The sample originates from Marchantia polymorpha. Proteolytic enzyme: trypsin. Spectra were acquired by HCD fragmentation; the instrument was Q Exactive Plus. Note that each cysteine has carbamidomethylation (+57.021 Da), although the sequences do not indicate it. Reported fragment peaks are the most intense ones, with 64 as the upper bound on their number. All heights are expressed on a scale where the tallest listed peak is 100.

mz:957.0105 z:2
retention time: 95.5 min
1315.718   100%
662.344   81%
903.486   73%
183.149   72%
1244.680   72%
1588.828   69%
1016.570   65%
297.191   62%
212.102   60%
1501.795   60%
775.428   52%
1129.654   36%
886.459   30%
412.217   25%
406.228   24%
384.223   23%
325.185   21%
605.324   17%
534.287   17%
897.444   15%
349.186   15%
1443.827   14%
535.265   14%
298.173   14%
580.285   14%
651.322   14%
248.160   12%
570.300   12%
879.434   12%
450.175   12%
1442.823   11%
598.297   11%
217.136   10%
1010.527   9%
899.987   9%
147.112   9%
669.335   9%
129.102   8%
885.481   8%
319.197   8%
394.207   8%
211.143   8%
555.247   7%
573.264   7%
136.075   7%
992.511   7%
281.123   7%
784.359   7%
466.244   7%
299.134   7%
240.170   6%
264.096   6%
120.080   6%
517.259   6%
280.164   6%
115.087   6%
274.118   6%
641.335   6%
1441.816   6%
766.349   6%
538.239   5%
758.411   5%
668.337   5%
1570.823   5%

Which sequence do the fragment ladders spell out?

From precursor m/z 957.0105 and charge 2+, the neutral mass comes to 1912.006 Da.

We read the y series from the C-terminus, starting from water plus a proton (19.018):
y1 147.112: +128.094 = K
y2 248.160: +101.048 = T
y3 319.197: +71.037 = A
y4 406.228: +87.031 = S
y5 534.287: +128.059 = Q
y6 605.324: +71.037 = A
y7 662.344: +57.020 = G
y8 775.428: +113.084 = L/I
y9 903.486: +128.058 = Q
y10 1016.570: +113.084 = L/I
y11 1129.654: +113.084 = L/I
y12 1244.680: +115.026 = D
y13 1315.718: +71.038 = A
y14 1501.795: +186.077 = W
y15 1588.828: +87.033 = S
MH+ - last y ion: 324.19 = an unresolved gap

The b series is read from the N-terminus and starts from a proton (1.007):
b 212.102: +211.095 = perhaps N + P (order unknown)
b 325.185: +113.083 = L/I
b 412.217: +87.032 = S
b 598.297: +186.080 = W
b 669.335: +71.038 = A
b 784.359: +115.024 = D
b 897.444: +113.085 = L/I
b 1010.527: +113.083 = L/I

These singly charged ions give only part of the sequence: (211.095 Da)LSWADLLQLGAQSATK. Mass does not tell L from I, so L stands for either.

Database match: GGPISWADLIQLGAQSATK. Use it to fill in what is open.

Gap 211.095 -> GGP (211.096)
Its calculated mass is 1912.005 Da, and the precursor gives 1912.006.

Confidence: secure, 99%
Fragment ions:
129.102 → y1-18
147.112 → y1
183.149 → PI-28 internal
211.143 → PI internal
212.102 → b3
248.160 → y2
274.118 → SW internal
280.164 → PIS-18 internal
297.191 → a4
298.173 → PIS internal
319.197 → y3
325.185 → b4
384.223 → a5
394.207 → b5-18
406.228 → y4
412.217 → b5
517.259 → y5-17
534.287 → y5
570.300 → a6
580.285 → b6-18
598.297 → b6
605.324 → y6
641.335 → a7
651.322 → b7-18
662.344 → y7
669.335 → b7
766.349 → b8-18
775.428 → y8
784.359 → b8
879.434 → b9-18
885.481 → y9-18
886.459 → y9-17
897.444 → b9
899.987 → y17^2
903.486 → y9
992.511 → b10-18
1010.527 → b10
1016.570 → y10
1129.654 → y11
1244.680 → y12
1315.718 → y13
1501.795 → y14
1570.823 → y15-18
1588.828 → y15